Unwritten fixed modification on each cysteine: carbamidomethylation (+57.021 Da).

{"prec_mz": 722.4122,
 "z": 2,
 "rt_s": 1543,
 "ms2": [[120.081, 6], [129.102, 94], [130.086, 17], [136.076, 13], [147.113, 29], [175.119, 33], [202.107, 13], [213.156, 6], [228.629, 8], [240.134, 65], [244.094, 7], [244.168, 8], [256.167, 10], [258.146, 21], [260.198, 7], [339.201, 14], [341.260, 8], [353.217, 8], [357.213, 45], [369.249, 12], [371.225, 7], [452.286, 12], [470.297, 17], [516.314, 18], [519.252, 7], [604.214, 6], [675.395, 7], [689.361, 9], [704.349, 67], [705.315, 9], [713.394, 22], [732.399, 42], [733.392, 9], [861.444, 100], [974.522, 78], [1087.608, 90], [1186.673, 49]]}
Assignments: 175.119 -> y1 +R, 732.399 -> y7, 861.444 -> y8 +E, 974.522 -> y9 +I, 1087.608 -> y10 +L, 1186.673 -> y11 +V, 258.146 -> b2 +EK, 357.213 -> b3 +V, 470.297 -> b4 +L, 240.134 -> b2-H2O, 339.201 -> b3-H2O, 452.286 -> b4-H2O
Peptide: EKVLIEGSINSVR 0.99
Chemical formula: C62H110N18O21 | Monoisotopic mass: 1442.8093 Da | Error: +0.4 ppm | Matched intensity: 58% | Backbone bonds with an ion: 6 of 12 | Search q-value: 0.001 | From protein: Actin-related protein 2/3 complex subunit 4 (ARPC4, P59998) | Protein's organism: Homo sapiens | Measured neutral mass: 1442.810 Da | Residues whose order the peaks leave open: E1-K2, G7-V12

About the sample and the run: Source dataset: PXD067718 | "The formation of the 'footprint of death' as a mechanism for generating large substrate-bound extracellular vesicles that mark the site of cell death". In terms of species, the sample is from Homo sapiens. Recorded for this sample: strain: A431; treatment: BH3-mimetic cocktail (ABT-737 plus S63845); dose: 2.5 µM ABT-737, 0.5 µM S63845. Proteolysis: trypsin. Fragment spectra were generated by HCD and measured on Orbitrap Eclipse.